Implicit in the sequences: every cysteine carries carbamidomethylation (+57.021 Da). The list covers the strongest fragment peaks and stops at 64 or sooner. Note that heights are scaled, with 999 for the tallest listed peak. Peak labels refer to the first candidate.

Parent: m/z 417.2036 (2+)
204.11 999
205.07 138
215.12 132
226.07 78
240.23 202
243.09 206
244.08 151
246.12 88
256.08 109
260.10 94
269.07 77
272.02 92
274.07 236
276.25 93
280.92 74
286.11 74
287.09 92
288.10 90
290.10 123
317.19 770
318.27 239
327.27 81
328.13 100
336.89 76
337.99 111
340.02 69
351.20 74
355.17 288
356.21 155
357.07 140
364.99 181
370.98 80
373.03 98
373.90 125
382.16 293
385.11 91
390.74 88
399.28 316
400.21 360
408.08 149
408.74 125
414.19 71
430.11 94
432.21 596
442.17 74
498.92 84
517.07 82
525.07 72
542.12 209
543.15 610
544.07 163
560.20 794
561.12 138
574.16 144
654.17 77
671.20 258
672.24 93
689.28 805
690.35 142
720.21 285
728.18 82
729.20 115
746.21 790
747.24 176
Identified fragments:
- 204.11: y2
- 317.19: y3
- 432.21: y4
- 560.20: y5
- 280.92: y5^2+
- 689.28: y6
- 746.21: y7
- 373.90: y7^2+
- 274.07: b3
- 517.07: b5
- 414.19: y4-H2O
- 256.08: b3-H2O
- 385.11: b4-NH3
- 246.12: a3
- 408.08: p-H2O^2+
- 561.12: y5 isotope
- 690.35: y6 isotope
- 747.24: y7 isotope
Top candidate: SGEQDLGK
How sure: 99%
Modified residues: none
Calculated mass: 832.3927 Da
Precursor mass error: -0.0 ppm
Explained intensity: 48%
Cleavages seen: 6 of 7
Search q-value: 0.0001
Protein: S-(2-succino)cysteine N-acetyltransferase (scmL, P54951)
Organism: Bacillus subtilis
Residues the ladder does not order: G7-K8

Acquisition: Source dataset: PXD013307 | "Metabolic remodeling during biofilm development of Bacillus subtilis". Organism: Bacillus subtilis subsp. subtilis NCIB 3610 = ATCC 6051 = DSM 10. The sample: strain: NCIB 3610; material: pellicle biofilm cells; time: 32 h. Enzyme: trypsin. Precursors were fragmented using HCD. Fragment tolerance: 0.5 m/z.